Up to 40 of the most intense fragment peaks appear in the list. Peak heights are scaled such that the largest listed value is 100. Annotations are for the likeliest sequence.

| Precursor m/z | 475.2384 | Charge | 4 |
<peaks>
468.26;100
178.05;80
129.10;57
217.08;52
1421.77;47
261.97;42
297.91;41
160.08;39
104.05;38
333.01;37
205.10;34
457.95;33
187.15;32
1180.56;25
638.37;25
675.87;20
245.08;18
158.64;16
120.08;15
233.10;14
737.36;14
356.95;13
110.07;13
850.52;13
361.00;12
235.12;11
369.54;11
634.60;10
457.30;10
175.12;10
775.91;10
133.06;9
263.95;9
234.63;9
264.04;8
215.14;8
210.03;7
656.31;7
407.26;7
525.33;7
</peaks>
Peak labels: 468.26: y4, 234.63: y4 2+, 638.37: y6 +AV, 850.52: y8 +LV, 525.33: y10 2+ +AK, 675.87: y13 2+ +GED, 1421.77: y14 +A, 775.91: y15 2+ +E, 233.10: b2 +MT, 129.10: y1-H2O, 205.10: a2, 104.05: imm(M), 110.07: imm(H)
Proposed sequence: MTDEAGEDAKLVAVPHSK, 90%
Modified residues: none
Molecular formula: C80H132N22O29S
Precursor mass error: -0.3 ppm
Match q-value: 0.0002
From protein: Inorganic pyrophosphatase (ppa, P0A7B0)
Measured neutral mass: 1896.924 Da

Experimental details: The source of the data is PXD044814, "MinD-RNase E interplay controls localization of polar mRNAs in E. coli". Taxonomy: Escherichia coli. Experimental condition: strain: chi1488 (minicell-producing); material: minicells (cell poles); extract: anti-GFP pull-down of MS2-GFP-bound RNA, on-bead tryptic digest. Peptides were produced with trypsin as the protease. Analysis was carried out on Q Exactive Plus. These are deconvoluted peaks, so an ion of higher charge, the precursor included, can appear at its 1+ m/z.